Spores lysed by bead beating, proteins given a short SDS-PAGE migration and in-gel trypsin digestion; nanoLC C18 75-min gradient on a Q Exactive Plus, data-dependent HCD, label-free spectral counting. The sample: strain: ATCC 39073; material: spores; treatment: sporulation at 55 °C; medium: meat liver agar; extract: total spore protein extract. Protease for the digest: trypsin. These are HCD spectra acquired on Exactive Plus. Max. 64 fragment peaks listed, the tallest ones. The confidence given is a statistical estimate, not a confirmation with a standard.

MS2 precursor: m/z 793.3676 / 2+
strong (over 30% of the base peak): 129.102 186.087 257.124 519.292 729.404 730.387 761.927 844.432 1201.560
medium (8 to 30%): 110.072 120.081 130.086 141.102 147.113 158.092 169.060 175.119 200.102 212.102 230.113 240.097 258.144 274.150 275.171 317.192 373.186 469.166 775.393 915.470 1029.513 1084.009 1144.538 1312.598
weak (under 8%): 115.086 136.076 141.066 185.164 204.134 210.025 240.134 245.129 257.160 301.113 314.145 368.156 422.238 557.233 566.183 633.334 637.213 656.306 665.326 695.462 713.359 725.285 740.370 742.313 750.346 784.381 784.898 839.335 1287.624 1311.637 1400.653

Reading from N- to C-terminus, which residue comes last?
Lysine [K].

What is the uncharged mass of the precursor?
That works out to 1584.721 Da: (m/z − 1.00728) × 2.

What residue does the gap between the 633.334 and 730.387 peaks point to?
Gap of 97.053 observed, consistent with residue mass 97.053 for proline (P).

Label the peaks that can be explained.
147.113: y1+ | 275.171: y2+ | 422.238: y3+ | 519.292: y4+ | 633.334: y5+ | 730.387: y6+ | 844.432: y7+ | 915.470: y8+ | 1029.513: y9+ | 1144.538: y10+ | 1201.560: y11+ | 1400.653: y13+ | 186.087: b2+ | 257.124: b3+ | 557.233: b6+ | 742.313: b8+ | 129.102: y1-H2O+ | 130.086: y1-NH3+ | 257.160: y2-H2O+ | 258.144: y2-NH3+ | 713.359: y6-NH3+ | 1312.598: y12-NH3+ | 656.306: y12-H2O++ | 169.060: b2-NH3+ | 240.097: b3-NH3+ | 368.156: b4-NH3+ | 725.285: b8-NH3+ | 839.335: b9-NH3+ | 158.092: a2+ | 200.102: AQ internal | 212.102: NP internal | 245.129: PF internal | 301.113: QGD internal | 314.145: NAQ internal | 373.186: PFQ internal | 120.081: imm(F)

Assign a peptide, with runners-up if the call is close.
ANAQGDNANPNPFQK (near certain, 99%)